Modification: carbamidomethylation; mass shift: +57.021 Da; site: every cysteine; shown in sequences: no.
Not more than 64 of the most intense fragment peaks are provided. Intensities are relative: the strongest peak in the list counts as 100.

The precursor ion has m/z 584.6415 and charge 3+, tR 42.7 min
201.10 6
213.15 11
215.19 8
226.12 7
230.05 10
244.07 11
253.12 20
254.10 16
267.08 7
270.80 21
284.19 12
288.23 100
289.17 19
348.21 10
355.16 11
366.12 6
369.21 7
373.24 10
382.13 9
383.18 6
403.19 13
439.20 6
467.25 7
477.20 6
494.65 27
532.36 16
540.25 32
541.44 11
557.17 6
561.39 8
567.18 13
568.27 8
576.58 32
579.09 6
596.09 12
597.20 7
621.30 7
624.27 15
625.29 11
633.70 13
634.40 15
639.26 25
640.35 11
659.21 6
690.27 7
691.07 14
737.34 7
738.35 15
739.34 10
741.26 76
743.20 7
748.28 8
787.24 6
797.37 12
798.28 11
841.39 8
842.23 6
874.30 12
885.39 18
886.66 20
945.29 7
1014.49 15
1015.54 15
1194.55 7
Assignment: ASITLDHEFVVHDIR 99%
Mods: none; Monoisotopic mass: 1750.9002 Da; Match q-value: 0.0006; From protein: Putative septation protein SpoVG (spoVG, P28015); Location: 21-35; Species: Bacillus subtilis; Observed mass: 1750.903 Da; Cleavage: one end was not made by the enzyme; Order not shown by the fragments: H7-E8, F9-V10, I14-R15
What each peak is:
244.07 a3 or b5(2+)
270.80 y4(2+)
288.23 y2
355.16 b4-H2O
373.24 b4
403.19 y3
540.25 y4
541.44 y4 iso1
557.17 b10(2+)
576.58 y9(2+)
621.30 y5-H2O
633.70 y10(2+)
639.26 y5
640.35 y5 iso1
690.27 y11(2+)
738.35 y6 or b7
741.26 y12(2+)
797.37 y13(2+)
841.39 y14(2+)
885.39 y7
1014.49 y8 or b9
1194.55 b11-H2O

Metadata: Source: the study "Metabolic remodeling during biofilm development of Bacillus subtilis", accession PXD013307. organism=Bacillus subtilis subsp. subtilis NCIB 3610 = ATCC 6051 = DSM 10. Sample details: strain: NCIB 3610; material: pellicle biofilm cells; time: 28 h. The protein sample was treated with trypsin for digestion. Fragment ions were generated by HCD. Fragments were measured at unit resolution, so match them within 0.5 m/z.